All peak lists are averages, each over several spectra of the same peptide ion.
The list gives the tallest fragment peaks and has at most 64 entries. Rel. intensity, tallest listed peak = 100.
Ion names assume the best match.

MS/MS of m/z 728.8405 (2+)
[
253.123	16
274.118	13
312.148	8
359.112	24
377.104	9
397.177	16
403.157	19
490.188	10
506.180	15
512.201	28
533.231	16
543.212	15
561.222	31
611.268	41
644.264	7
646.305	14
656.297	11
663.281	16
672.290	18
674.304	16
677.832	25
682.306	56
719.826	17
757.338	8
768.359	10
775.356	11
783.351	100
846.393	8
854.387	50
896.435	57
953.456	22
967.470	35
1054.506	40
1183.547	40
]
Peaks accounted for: 253.12 is y(2)+; 397.18 is y(4)+; 512.20 is y(5)+; 611.27 is y(6)+; 682.31 is y(7)+; 783.35 is y(8)+; 896.44 is y(9)+; 967.47 is y(10)+; 1054.51 is y(11)+; 1183.55 is y(12)+; 672.29 is y(13)++; 274.12 is b(2)+; 403.16 is b(3)+; 490.19 is b(4)+; 561.22 is b(5)+; 674.30 is b(6)+; 775.36 is b(7)+; 846.39 is b(8)+; 663.28 is y(13)-H2O++; 543.21 is b(5)-H2O+; 656.30 is b(6)-H2O+; 757.34 is b(7)-H2O+; 533.23 is a(5)+; 646.31 is a(6)+; 719.83 is prec-H2O++; 377.10 is int C[+57.0215]ES
Suggested sequence: LC[+57.0215]ESALTAVDGSPH
ID confidence: very high
PTMs: carbamidomethylation on C2
Explained intensity: 80%
Bond coverage: 11 of 13

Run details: The sample derives from Zea mays. Which fragmentation method? CID.